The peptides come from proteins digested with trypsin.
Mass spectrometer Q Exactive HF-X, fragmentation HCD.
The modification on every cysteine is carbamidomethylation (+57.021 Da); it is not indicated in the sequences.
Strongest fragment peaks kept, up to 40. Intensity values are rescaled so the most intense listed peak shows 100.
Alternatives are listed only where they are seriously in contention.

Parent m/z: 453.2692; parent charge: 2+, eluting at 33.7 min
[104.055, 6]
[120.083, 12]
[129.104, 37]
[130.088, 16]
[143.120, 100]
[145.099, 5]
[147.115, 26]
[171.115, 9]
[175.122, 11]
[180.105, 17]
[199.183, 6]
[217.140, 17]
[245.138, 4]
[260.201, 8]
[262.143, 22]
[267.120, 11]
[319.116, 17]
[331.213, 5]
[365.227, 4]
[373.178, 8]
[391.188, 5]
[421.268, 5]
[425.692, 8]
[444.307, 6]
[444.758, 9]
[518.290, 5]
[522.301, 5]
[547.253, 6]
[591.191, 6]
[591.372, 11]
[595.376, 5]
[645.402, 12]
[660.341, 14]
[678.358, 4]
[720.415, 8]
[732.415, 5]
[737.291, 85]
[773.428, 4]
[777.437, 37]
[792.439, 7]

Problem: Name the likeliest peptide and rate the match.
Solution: KGEFLVGR, 99%

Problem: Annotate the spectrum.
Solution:
  120.083 immonium F
  175.122 y1
  331.213 y3
  444.758 precursor-NH3++
  591.372 y5
  720.415 y6
  777.437 y7